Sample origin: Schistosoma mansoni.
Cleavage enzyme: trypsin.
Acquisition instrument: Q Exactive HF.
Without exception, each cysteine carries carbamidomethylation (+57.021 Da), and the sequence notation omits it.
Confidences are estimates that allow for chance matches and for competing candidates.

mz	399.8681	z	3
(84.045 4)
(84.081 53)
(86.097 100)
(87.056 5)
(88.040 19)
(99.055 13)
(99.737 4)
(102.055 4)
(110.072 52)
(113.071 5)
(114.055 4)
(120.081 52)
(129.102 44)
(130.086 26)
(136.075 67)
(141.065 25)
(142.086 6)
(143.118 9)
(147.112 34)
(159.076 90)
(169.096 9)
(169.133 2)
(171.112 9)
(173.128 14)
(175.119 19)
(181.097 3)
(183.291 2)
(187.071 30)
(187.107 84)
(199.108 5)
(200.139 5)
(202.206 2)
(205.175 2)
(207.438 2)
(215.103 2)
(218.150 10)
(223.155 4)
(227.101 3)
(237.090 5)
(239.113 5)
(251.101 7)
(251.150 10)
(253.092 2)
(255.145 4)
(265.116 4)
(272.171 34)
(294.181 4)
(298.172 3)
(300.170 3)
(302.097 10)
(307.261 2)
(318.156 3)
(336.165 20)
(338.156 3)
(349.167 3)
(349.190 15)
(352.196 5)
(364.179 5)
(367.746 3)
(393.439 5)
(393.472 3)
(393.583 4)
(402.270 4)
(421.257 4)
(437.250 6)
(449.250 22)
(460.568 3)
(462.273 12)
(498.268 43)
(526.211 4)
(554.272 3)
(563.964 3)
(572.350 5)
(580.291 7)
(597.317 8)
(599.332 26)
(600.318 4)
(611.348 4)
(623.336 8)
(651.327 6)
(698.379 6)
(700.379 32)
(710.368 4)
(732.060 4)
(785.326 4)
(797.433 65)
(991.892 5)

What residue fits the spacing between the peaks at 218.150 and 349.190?
Gap: 131.040 | Match: methionine (M) | Residue mass: 131.040

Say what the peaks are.
imm K-NH3 84.081, imm L/I 86.097, a1 88.040, imm H 110.072, y1-H2O 129.102, y1-NH3 130.086, y1 147.112, a2 159.076, int. PT-CO 171.112, int. PT-H2O 181.097, b2 187.071, int. DV-CO 187.107, int. PT 199.108, y2-H2O 200.139, int. DV 215.103, y2 218.150, int. HI-CO 223.155, int. TH 239.113, int. HI 251.150, y5++ 300.170, b3 302.097, int. PTH-H2O 318.156, int. PTH 336.165, y3 349.190, int. THI 352.196, int. PTHI 449.250, y4 462.273, int. PTHIM 580.291, y5 599.332, int. PTHIMA 651.327, y6 700.379, y7 797.433

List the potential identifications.
  DADVPTHIMAK: 0.99

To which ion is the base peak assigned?
Peak at m/z 86.097, assigned imm L/I: the immonium ion of leucine or isoleucine.